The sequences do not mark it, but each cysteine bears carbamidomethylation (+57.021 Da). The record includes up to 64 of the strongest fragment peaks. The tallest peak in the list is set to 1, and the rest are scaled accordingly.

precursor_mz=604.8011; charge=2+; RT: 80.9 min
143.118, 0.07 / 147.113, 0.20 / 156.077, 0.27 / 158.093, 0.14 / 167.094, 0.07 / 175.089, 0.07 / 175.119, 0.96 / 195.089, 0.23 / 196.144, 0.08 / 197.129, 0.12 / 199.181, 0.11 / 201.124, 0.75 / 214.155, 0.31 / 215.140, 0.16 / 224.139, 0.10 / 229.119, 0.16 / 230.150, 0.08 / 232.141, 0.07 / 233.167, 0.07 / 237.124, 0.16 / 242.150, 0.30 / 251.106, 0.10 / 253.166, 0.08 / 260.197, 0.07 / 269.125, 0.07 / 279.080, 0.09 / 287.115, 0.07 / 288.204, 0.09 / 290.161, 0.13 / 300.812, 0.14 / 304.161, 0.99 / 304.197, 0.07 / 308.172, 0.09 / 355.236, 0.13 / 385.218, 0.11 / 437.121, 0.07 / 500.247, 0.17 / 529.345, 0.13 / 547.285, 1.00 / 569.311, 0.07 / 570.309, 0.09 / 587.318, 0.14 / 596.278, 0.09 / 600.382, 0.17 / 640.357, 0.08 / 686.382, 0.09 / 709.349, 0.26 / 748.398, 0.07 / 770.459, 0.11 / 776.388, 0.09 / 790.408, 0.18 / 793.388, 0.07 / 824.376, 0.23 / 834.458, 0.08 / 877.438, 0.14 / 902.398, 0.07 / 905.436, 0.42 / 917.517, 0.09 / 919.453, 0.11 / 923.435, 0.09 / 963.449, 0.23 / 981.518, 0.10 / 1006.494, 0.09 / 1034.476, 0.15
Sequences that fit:
1. DIRDYLEER	very high, 99%
Theoretical neutral mass: 1207.5833 Da
Mass error: +3.6 ppm
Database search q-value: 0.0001
Protein match: Selenocysteine lyase (Scly, Q68FT9)
Protein positions: 313-321
Taxon: Rattus norvegicus
Measured neutral mass: 1207.588 Da
Order taken from the database: Y5-L6
Explained peaks: 158.093 [y1-NH3], 175.119 [y1], 201.124 [a2], 229.119 [b2], 304.161 [y2], 385.218 [b3], 500.247 [b4], 547.285 [y8 2+], 596.278 [precursor-NH3 2+], 709.349 [y5], 748.398 [a6], 776.388 [b6], 824.376 [y6], 877.438 [a7], 905.436 [b7], 963.449 [y7-NH3], 1034.476 [b8]

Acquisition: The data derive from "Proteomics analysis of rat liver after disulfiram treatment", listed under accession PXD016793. The sample was sourced from Rattus norvegicus. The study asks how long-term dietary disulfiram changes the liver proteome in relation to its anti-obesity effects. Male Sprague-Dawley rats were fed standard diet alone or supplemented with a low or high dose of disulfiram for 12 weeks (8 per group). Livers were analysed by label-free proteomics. The sample: strain: Sprague-Dawley; material: liver; treatment: disulfiram; dose: 100 mg/kg body weight; medium: standard diet; time: 12 weeks. Enzymatic digestion was performed using trypsin. Measured on Q Exactive (HCD).